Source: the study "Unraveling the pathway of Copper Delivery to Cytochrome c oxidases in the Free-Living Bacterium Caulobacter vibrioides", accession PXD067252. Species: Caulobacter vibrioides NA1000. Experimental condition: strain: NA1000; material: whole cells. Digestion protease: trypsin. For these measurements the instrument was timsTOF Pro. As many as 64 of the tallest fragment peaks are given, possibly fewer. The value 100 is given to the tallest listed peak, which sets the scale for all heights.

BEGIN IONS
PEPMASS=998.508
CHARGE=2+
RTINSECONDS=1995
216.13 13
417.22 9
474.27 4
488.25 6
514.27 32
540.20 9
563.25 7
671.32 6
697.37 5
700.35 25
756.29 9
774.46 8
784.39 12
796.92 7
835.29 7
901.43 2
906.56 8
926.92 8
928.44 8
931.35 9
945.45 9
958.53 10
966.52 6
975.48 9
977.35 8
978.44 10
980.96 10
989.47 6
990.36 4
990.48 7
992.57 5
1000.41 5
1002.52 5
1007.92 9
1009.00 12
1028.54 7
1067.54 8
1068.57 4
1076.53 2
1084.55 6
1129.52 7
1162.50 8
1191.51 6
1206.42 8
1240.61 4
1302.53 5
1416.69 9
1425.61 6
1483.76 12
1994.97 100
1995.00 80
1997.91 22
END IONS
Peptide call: VVAAM[+15.9949]PAQQGVEVWPQGGR
Confidence: high, 90%
Modified residues: oxidation on M5 | Chemical formula: C87H138N26O26S | Theoretical neutral mass: 1994.9996 Da | Bonds covered: 7 of 18 | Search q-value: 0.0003 | Protein match: Methyltransferase (CCNA_00554, A0A0H3C5R0) | Taxon: Caulobacter vibrioides | Measured neutral mass: 1995.001 Da
Explained peaks: y(5) at 514.27 | y(6) at 700.35 | b(8) at 784.39 | y(4) at 417.22 | y(10)-NH3 at 1067.54 | y(10) at 1084.55 | b(5) at 488.25 | y(13)-H2O²⁺ at 697.37 | b(11) at 1068.57